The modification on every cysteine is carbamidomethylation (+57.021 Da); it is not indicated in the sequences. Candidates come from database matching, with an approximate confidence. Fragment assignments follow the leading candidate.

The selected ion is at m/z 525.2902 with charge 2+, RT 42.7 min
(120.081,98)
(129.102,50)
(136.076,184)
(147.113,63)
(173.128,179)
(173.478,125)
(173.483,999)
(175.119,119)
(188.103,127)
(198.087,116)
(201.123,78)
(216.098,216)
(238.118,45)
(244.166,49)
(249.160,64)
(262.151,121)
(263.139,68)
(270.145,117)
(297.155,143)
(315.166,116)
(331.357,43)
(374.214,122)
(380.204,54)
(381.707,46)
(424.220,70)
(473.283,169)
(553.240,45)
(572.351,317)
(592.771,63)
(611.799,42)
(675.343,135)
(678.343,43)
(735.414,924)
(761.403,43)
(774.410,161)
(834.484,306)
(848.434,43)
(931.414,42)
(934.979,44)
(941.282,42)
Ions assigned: 175.119 -> y1 +R | 374.214 -> y3 +AQ | 473.283 -> y4 +V | 572.351 -> y5 +V | 735.414 -> y6 +Y | 834.484 -> y7 +V | 216.098 -> b2 +NT | 315.166 -> b3 +V | 198.087 -> b2-H2O | 297.155 -> b3-H2O | 188.103 -> a2 | 173.128 -> internal TV-CO | 201.123 -> internal TV | 263.139 -> internal VY | 136.076 -> imm. Y
Rank 1: NTVYVVAQR
Estimated probability: 99%
Molecular formula: C46H76N14O14; Monoisotopic mass: 1048.5665 Da; Explained intensity: 55%; Cleavages seen: 6 of 8; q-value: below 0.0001; Neutral mass: 1048.566 Da

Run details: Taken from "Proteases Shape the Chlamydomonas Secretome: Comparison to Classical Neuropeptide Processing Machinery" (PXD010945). Sample organism: Chlamydomonas reinhardtii. Recorded for this sample: material: soluble secretome of mating gametes; extract: SDS-PAGE gel slice, tryptic digest. Peptides were produced with trypsin as the protease. Spectra from Orbitrap Fusion, fragmentation method HCD.